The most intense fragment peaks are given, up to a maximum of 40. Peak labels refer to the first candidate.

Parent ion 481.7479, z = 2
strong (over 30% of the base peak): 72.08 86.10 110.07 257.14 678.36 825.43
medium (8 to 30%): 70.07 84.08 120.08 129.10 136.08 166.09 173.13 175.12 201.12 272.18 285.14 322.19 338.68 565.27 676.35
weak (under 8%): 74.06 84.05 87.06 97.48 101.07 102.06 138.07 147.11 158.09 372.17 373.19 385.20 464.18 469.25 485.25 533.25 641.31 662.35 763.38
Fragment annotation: y1 175.12, y2 322.19, y4 565.27, y5 678.36, y6 825.43, b2 285.14, b5 641.31, y1-NH3 158.09, a2 257.14, immonium E-H2O 84.05, immonium L/I 86.10, immonium N 87.06, immonium E 102.06, immonium H 110.07, immonium F 120.08
What it could be:
  HFLNEFR	confident, 99%
Mods: none; Chemical formula: C45H63N13O11; Mass error: +4.4 ppm; Neutral mass: 961.481 Da; Specificity: one end was not made by the enzyme

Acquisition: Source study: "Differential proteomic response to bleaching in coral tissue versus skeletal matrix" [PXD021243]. Recorded for this sample: organism: Montipora capitata; material: skeletal matrix; treatment: non-bleached. The peptides come from proteins digested with trypsin. Spectra from Q Exactive, fragmentation method HCD.